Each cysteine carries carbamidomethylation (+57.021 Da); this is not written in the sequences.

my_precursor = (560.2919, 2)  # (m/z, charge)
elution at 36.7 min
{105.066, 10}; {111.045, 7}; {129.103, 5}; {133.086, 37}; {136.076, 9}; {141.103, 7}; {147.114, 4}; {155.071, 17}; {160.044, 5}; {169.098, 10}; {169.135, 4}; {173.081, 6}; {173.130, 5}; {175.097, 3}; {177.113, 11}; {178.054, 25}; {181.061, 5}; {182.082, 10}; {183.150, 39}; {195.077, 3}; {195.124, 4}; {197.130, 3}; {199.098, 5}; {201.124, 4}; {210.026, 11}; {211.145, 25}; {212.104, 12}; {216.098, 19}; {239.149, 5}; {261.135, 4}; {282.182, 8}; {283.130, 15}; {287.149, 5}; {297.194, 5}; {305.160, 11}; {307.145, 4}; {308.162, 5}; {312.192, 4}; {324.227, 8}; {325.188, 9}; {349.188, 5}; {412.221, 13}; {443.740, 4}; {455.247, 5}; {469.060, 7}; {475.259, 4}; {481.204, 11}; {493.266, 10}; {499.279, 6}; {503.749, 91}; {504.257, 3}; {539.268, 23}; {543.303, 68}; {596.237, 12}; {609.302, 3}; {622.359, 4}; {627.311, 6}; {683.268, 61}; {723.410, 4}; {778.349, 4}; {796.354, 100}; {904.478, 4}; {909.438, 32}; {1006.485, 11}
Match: SQPVSQPLTY, 0.80; else other, 0.20
Precursor neutral mass: 1118.569 Da
Peak assignments:
136.076 immonium Y
182.082 y1
216.098 b2
283.130 y2
412.221 b4
475.259 y4-H2O
493.266 y4
609.302 b6-H2O
627.311 b6
904.478 y8

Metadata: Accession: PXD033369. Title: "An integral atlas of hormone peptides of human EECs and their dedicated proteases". This one is from Homo sapiens. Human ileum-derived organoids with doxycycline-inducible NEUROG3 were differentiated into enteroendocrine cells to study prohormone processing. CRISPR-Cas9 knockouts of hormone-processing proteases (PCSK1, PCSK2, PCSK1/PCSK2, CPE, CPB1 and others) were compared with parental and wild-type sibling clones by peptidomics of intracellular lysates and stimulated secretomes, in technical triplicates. Conditions of this sample: genotype: PCSK2 knockout. The peptides come from proteins digested with trypsin. These spectra were measured on Orbitrap Exploris 480.